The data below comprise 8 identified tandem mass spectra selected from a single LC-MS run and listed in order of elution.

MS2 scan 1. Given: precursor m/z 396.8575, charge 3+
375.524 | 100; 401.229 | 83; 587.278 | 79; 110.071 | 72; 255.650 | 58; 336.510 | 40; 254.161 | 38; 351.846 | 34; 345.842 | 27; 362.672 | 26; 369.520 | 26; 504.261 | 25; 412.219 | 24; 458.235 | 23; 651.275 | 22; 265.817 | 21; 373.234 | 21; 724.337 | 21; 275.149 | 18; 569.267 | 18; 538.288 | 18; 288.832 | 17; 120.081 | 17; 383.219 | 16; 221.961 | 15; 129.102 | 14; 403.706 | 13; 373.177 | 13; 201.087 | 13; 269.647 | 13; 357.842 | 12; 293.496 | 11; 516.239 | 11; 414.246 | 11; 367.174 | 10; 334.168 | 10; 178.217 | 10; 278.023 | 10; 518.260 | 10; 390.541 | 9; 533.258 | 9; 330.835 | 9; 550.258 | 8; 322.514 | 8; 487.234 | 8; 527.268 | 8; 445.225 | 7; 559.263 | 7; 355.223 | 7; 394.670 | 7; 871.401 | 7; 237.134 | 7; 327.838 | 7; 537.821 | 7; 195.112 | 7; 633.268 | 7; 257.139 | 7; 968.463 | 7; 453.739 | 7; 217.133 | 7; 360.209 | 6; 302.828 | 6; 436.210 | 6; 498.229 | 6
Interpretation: RPFHERM(+15.99)EA (0.99)
Modifications: oxidation on M7; Neutral mass: 1187.551 Da
Marked peaks:
Imm-H: 110.07
Imm-F: 120.08
y2-H2O+: 201.09
b2-NH3+: 237.13
b2+: 254.16
b4++: 269.65
b5++: 334.17
y6-CH4SO++: 362.67
a3+: 373.23
precursor-CH4SO+++: 375.52
b3-H2O+: 383.22
y6++: 394.67
b3+: 401.23
b6-NH3++: 403.71
b6++: 412.22
y4-CH4SO+: 458.24
b4+: 538.29
b8++: 550.26
y5-CH4SO+: 587.28
y5-H2O+: 633.27
y5+: 651.28
y6-CH4SO+: 724.34
y7-CH4SO+: 871.40
y8-CH4SO+: 968.46

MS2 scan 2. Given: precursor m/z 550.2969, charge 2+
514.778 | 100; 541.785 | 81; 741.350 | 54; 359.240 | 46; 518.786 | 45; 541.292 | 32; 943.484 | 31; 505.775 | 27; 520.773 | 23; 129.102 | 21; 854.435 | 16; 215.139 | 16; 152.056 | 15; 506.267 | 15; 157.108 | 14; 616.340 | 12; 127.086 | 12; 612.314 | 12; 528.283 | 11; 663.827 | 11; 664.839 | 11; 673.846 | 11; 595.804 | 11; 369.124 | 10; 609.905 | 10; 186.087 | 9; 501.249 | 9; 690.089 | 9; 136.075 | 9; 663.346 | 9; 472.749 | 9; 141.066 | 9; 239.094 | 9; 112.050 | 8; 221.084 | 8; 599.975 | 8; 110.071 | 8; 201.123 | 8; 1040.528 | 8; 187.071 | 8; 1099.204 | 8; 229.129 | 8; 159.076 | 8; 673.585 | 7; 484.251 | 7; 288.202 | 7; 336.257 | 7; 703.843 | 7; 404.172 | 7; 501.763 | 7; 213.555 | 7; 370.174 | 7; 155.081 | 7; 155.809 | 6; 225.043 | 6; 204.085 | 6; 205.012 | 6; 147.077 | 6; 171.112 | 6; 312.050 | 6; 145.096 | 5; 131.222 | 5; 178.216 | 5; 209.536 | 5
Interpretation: RPTEQELRA (0.99)
Modifications: none; Neutral mass: 1098.579 Da
Marked peaks:
y2-NH3+: 229.13
y3+: 359.24
b4+: 484.25
b8++: 505.78
precursor-H2O++: 541.29
precursor-NH3++: 541.79
b5+: 612.31
y5+: 616.34
b6+: 741.35
b7+: 854.44
y8+: 943.48

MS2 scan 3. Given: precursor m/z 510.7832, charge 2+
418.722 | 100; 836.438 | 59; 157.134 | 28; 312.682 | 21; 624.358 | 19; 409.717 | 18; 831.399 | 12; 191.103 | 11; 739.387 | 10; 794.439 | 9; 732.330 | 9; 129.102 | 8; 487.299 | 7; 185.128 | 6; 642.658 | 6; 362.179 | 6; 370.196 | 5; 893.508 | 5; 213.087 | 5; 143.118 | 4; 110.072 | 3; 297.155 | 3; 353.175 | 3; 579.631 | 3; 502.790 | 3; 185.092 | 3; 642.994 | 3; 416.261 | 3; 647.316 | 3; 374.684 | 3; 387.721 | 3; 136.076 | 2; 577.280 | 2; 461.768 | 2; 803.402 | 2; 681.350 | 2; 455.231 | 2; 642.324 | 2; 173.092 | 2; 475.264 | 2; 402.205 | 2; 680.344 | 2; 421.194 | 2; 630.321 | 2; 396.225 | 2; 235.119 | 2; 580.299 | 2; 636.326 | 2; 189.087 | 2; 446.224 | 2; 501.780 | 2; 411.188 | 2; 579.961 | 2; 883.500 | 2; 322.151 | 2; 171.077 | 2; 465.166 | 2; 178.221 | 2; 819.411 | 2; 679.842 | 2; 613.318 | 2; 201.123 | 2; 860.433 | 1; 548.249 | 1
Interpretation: AIPDHARQL (0.99)
Modifications: none; Neutral mass: 1019.552 Da
Marked peaks:
Imm-H: 110.07
a2+: 157.13
internal PD-CO: 185.09
b2+: 185.13
internal PD: 213.09
y5++: 312.68
y6++: 370.20
y7-H2O++: 409.72
y3+: 416.26
y7++: 418.72
y8++: 475.26
y4+: 487.30
precursor-H2O++: 501.78
internal PDHAR: 577.28
y5+: 624.36
y6+: 739.39
y7-NH3+: 819.41
y7+: 836.44

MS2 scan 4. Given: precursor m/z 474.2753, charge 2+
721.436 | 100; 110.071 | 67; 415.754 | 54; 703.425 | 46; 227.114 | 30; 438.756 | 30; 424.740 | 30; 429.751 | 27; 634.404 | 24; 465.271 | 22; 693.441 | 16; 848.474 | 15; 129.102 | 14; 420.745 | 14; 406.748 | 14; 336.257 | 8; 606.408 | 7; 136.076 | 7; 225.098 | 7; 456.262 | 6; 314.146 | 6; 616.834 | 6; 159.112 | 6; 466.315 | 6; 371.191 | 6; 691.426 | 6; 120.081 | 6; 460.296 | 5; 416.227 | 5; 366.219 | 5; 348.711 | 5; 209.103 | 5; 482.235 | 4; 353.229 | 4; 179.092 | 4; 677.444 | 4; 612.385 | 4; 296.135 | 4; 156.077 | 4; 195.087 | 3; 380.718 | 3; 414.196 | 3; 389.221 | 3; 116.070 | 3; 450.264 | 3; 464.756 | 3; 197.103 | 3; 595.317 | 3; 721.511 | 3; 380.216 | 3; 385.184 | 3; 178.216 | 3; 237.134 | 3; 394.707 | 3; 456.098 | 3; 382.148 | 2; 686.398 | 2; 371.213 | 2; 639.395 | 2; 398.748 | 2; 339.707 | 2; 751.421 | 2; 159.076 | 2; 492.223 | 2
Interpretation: VPRLPASHA (0.99)
Modifications: none; Neutral mass: 946.536 Da
Marked peaks:
Imm-H: 110.07
internal AS: 159.08
internal SH-CO: 197.10
y2-H2O+: 209.10
internal SH: 225.10
y2+: 227.11
y3-H2O+: 296.14
y3+: 314.15
b3+: 353.23
y4+: 385.18
y8-NH3++: 416.23
b8-H2O++: 420.75
y8++: 424.74
b8++: 429.75
precursor-H2O++: 465.27
b4+: 466.32
y5+: 482.24
y6+: 595.32
a6+: 606.41
b6+: 634.40
a7+: 693.44
b7-H2O+: 703.43
b7+: 721.44
y7+: 751.42
y8+: 848.47

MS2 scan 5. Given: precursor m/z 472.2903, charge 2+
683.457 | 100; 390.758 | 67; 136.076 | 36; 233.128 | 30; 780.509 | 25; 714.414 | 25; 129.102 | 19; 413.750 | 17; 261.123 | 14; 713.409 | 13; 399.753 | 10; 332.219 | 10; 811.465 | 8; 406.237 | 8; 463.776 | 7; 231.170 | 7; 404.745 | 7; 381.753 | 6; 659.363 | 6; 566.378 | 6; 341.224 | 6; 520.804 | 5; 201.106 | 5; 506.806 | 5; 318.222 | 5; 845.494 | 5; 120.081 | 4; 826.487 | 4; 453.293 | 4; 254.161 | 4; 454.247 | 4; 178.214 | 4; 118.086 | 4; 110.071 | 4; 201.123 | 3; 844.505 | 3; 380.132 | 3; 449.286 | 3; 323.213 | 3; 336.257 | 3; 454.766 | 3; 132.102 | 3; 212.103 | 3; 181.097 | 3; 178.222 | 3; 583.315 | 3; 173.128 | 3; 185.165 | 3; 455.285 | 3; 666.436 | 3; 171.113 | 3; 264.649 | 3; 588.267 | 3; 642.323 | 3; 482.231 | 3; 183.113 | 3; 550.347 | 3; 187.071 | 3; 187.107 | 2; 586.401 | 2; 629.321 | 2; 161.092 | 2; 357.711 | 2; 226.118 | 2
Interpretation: YPPRAKLV (0.99)
Modifications: none; Neutral mass: 942.566 Da
Marked peaks:
y1+: 118.09
Imm-Y: 136.08
y2+: 231.17
a2+: 233.13
internal PR: 254.16
b2+: 261.12
y7++: 390.76
b7-H2O++: 404.75
b7++: 413.75
internal PRAK: 453.29
precursor-NH3++: 463.78
internal PPRAK: 550.35
internal PRAKL: 566.38
y5+: 586.40
y6+: 683.46
b6+: 713.41
y7+: 780.51
b7+: 826.49

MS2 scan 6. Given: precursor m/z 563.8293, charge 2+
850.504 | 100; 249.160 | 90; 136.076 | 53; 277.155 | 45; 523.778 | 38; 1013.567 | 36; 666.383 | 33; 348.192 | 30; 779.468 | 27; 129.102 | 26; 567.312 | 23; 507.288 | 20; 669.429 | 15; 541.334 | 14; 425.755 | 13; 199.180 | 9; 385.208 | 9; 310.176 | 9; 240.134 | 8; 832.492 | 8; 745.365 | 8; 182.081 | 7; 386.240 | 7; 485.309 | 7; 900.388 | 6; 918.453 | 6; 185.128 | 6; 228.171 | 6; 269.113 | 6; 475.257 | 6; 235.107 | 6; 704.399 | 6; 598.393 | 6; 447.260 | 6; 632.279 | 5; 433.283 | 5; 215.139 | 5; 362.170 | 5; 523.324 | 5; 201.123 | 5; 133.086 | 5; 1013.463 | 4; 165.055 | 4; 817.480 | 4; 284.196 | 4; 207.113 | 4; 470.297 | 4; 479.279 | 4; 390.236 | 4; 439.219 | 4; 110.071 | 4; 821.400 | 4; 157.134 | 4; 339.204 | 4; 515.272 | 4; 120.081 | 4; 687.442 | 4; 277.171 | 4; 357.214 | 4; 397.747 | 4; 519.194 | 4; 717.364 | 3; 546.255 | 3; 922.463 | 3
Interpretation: IYAIVKEKY (0.99)
Modifications: none; Neutral mass: 1125.644 Da
Marked peaks:
Imm-Y: 136.08
internal AI-CO: 157.13
y1+: 182.08
internal AI: 185.13
internal YA-CO: 207.11
internal VK: 228.17
internal YA: 235.11
a2+: 249.16
b2+: 277.16
internal AIV: 284.20
y2+: 310.18
internal VKE-H2O: 339.20
b3+: 348.19
internal VKE: 357.21
internal KEK: 386.24
y6++: 390.24
y7++: 425.76
y3+: 439.22
internal YAIV: 447.26
internal IVKE: 470.30
internal VKEK: 485.31
y8++: 507.29
y4+: 567.31
y5+: 666.38
y6+: 779.47
b7+: 817.48
y7-H2O+: 832.49
y7+: 850.50
y8+: 1013.57

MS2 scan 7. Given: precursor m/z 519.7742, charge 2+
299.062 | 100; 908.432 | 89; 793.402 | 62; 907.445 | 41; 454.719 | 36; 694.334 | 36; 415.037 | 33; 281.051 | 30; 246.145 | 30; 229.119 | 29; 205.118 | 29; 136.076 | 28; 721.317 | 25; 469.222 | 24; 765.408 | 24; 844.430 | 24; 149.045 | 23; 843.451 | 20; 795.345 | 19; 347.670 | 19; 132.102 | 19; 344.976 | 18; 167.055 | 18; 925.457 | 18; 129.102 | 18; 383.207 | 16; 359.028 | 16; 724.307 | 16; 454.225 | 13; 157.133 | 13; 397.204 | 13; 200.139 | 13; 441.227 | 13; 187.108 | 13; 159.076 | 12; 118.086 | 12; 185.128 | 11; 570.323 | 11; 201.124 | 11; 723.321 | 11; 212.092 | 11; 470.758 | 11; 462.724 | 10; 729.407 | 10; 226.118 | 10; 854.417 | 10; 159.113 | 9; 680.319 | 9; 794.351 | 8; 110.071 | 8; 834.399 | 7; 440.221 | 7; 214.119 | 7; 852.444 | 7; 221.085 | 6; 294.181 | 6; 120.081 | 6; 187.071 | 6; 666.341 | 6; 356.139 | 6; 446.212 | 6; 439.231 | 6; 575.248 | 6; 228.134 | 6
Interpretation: IAM(+15.99)HPQVNI (0.99)
Modifications: oxidation on M3; Neutral mass: 1037.534 Da
Marked peaks:
Imm-H: 110.07
y1+: 132.10
a2+: 157.13
b2+: 185.13
internal VN: 214.12
internal PQ: 226.12
y2-H2O+: 228.13
y2-NH3+: 229.12
y2+: 246.15
b6++: 347.67
internal AM(+15.99)H: 356.14
b7++: 397.20
internal PQVN: 439.23
a4+: 441.23
b8++: 454.23
y8-NH3++: 454.72
b4+: 469.22
y5+: 570.32
a6+: 666.34
b6+: 694.33
b7-CH4SO+: 729.41
a7+: 765.41
b7+: 793.40
b8-CH4SO+: 843.45
y7+: 854.42
b8+: 907.45
y8-NH3+: 908.43
y8+: 925.46

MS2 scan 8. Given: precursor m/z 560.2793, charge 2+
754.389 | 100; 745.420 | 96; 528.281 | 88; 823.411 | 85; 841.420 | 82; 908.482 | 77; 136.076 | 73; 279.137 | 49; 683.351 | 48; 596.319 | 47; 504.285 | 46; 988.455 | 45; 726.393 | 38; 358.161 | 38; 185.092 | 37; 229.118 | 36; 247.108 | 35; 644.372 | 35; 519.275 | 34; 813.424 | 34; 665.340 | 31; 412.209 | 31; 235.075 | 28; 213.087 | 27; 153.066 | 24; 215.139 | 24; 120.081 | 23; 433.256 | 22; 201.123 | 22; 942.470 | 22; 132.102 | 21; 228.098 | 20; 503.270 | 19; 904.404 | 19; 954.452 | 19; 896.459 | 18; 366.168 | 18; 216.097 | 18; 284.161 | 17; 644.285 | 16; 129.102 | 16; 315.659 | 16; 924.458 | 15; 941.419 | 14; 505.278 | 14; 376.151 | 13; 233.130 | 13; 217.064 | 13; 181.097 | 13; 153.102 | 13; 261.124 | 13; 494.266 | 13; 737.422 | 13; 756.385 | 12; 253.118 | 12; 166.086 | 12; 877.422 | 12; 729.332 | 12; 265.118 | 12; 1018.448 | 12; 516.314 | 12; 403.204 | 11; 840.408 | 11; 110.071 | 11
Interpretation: RYLYSASM(+15.99)L (0.99)
Modifications: oxidation on M8; Neutral mass: 1118.544 Da
Marked peaks:
y1+: 132.10
Imm-Y: 136.08
y2-CH4SO+: 215.14
y2-H2O+: 261.12
y2+: 279.14
y3+: 366.17
b7-H2O++: 412.21
b3+: 433.26
precursor-CH4SO++: 528.28
b4+: 596.32
b5-H2O+: 665.34
b5+: 683.35
a6+: 726.39
b6+: 754.39
a7+: 813.42
b7-H2O+: 823.41
b7+: 841.42
b8-CH4SO+: 924.46
b8+: 988.46

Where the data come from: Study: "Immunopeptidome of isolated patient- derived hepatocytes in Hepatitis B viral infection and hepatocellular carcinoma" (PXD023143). The sample is from Homo sapiens. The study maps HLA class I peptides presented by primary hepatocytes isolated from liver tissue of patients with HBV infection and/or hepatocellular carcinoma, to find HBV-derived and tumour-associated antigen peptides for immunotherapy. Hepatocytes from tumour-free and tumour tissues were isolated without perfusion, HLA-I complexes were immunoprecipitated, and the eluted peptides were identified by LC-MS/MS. Sample conditions: extract: HLA-I bound peptides (immunoprecipitation). The samples were not digested with a protease. The measurements used Orbitrap Fusion Lumos as the mass spectrometer and HCD for fragmentation.